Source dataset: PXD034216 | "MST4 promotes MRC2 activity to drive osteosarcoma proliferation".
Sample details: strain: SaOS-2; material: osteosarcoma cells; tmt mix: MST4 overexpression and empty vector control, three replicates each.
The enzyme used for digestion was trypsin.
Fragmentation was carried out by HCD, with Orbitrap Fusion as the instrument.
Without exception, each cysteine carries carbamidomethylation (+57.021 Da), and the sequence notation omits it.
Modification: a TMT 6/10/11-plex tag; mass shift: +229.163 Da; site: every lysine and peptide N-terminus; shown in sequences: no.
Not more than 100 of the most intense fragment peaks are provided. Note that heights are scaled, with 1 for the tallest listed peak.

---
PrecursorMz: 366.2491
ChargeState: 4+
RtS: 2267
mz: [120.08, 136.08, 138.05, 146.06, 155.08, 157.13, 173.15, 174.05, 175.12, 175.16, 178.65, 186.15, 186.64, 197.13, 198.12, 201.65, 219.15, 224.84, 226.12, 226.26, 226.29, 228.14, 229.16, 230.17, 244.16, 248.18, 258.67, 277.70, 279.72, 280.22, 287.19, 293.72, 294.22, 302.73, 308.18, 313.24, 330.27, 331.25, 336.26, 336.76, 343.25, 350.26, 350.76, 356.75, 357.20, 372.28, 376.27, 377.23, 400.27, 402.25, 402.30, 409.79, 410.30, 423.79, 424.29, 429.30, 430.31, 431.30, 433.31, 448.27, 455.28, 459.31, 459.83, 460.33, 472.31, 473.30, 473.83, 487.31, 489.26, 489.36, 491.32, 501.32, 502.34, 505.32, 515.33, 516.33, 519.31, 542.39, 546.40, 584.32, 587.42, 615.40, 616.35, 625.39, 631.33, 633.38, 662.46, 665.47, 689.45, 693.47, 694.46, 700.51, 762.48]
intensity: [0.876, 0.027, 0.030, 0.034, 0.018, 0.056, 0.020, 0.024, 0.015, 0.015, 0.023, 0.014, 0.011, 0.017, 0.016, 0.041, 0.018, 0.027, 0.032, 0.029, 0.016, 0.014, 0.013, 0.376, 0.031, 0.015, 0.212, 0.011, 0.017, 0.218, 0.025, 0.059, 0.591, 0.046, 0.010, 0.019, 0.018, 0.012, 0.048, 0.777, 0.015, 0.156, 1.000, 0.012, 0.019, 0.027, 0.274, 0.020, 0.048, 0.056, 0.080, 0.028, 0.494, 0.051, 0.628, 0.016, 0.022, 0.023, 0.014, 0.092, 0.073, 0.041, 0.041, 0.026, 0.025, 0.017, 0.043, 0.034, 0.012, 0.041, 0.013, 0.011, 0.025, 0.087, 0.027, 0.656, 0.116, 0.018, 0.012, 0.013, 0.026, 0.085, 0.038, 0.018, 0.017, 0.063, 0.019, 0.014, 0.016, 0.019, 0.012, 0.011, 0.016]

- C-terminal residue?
  Lysine (K).

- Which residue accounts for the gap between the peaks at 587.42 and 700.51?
  The gap comes to 113.09. The residue that fits is leucine or isoleucine (L/I), residue mass 113.08.

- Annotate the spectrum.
  376.27 = y1 +K; 459.31 = y2 +T(-h2o); 516.33 = y3 +G; 258.67 = y3^2; 615.40 = y4 +V; 587.42 = b1 +K; 294.22 = b1^2; 700.51 = b2 +I; 350.76 = b2^2; 424.29 = b3^2 +F; 473.83 = b4^2 +V; 502.34 = b5^2 +G; 120.08 = Imm-F; 230.17 = tag ion

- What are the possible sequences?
  1) KIFVGT(-h2o)K: strong

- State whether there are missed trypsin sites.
  1 missed: after K1.

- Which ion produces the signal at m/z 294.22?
  The peak at m/z 294.22 is b1^2: the first residue (K), charge 2+.